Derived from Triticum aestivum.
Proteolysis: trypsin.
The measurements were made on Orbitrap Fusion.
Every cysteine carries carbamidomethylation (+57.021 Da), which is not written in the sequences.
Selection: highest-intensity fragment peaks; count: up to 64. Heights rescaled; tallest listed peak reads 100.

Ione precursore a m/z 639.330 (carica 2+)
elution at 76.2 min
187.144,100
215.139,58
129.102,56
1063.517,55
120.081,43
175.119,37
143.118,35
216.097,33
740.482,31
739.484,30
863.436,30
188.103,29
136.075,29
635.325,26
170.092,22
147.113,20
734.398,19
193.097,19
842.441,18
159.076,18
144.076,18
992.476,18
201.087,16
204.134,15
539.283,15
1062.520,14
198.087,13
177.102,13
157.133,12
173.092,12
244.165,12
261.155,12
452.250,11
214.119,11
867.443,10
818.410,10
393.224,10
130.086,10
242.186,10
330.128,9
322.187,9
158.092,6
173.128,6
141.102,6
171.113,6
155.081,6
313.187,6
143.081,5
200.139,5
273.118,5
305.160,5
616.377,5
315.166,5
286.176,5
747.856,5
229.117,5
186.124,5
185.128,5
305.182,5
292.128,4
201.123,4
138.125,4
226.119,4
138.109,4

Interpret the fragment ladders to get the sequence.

The 2+ precursor at m/z 639.330 corresponds to a neutral mass of 1276.645 Da.

y ions read from the C-terminal end; the starting point is water plus a proton (19.018):
y1 175.119: +156.101 = R
y2 322.187: +147.068 = F
y3 393.224: +71.037 = A
y5 635.325: +242.101 = tentatively N + Q, order unknown
y6 734.398: +99.073 = V
y7 863.436: +129.038 = E
y8 992.476: +129.040 = E
y9 1063.517: +71.041 = A
From the end of the y ladder to the whole peptide (MH+): 214.14 = tentatively L/I + T, order unknown

The b ions, taken from the N-terminus, build up from a proton (1.007):
b2 215.139: +214.132 = tentatively L/I + T, order unknown
b3 286.176: +71.037 = A

Putting the steps together: [214.132]AEEV[242.101]AFR. This is not a full sequence.

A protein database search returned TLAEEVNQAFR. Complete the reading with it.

214.132 Da is TL, whose residues add up to 214.132.
242.101 Da is NQ, whose residues add up to 242.102.
Calculated mass 1276.641 Da; observed 1276.645 Da.

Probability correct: 99%
Ion assignments: immonium F (120.081), y1-NH3 (158.092), y1 (175.119), a2 (187.144), b2 (215.139), b3 (286.176), y2-NH3 (305.160), y2 (322.187), internal-AEE (330.128), y3 (393.224), y5 (635.325), y6 (734.398), y7 (863.436), y8 (992.476), y9 (1063.517)